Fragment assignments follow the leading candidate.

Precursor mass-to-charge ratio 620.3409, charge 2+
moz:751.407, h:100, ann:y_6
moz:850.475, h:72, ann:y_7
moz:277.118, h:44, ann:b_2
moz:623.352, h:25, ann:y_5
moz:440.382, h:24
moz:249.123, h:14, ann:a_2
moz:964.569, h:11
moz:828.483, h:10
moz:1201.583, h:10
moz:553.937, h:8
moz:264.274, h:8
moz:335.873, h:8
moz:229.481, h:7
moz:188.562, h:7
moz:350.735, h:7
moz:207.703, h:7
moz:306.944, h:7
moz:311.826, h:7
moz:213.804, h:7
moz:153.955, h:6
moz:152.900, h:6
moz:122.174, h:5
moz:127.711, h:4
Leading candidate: EFLVQFSTLR
ID confidence: probable, 90%
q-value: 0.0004

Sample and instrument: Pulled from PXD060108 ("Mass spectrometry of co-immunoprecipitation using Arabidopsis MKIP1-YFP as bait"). The analysed material came from Arabidopsis thaliana. Recorded for this sample: strain: Col-0; extract: anti-YFP co-immunoprecipitate. Proteolysis was carried out with trypsin. The mass spectrometer used for acquisition was Q Exactive. The peak lists were processed by MaxQuant, which moves fragments of known charge to their 1+ m/z.